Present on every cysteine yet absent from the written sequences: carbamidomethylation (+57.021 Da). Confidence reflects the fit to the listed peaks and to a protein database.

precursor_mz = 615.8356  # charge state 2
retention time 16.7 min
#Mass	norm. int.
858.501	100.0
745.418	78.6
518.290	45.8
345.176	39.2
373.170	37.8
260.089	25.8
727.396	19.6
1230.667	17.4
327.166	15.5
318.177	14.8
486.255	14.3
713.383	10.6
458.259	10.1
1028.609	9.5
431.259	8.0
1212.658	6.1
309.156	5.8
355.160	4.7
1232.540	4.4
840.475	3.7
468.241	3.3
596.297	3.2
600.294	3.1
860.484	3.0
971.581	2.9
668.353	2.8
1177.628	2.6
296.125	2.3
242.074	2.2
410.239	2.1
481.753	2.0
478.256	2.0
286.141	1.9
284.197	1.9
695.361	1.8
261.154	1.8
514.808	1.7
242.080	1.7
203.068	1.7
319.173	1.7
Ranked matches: {"SDGIIQVSIGGGK": 0.99}
Calculated monoisotopic mass: 1229.6616 Da
Backbone bonds with an ion: 8 of 12
Taxon: Akkermansia muciniphila
Neutral mass: 1229.657 Da
Fragment assignments:
b2 203.07
b3-H2O 242.07
b3 260.09
y3 261.15
internal-GII 284.20
internal-DGI 286.14
y4 318.18
a4 345.18
b4-H2O 355.16
b4 373.17
y5 431.26
a5 458.26
b5-H2O 468.24
b5 486.26
y11²⁺ 514.81
y6 518.29
b6-H2O 596.30
b7 713.38
y8 745.42
y9 858.50
y10 971.58
y11 1028.61
parent 1230.67

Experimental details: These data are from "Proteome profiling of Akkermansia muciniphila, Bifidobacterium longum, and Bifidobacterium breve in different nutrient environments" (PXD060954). The sample was taken from Akkermansia muciniphila ATCC BAA-835. Sample conditions: strain: ATCC BAA-835; treatment: monoculture; medium: BHI base medium; material: cell pellet; time: 24 h. Enzyme used for proteolysis: trypsin. Instrument used: timsTOF Pro.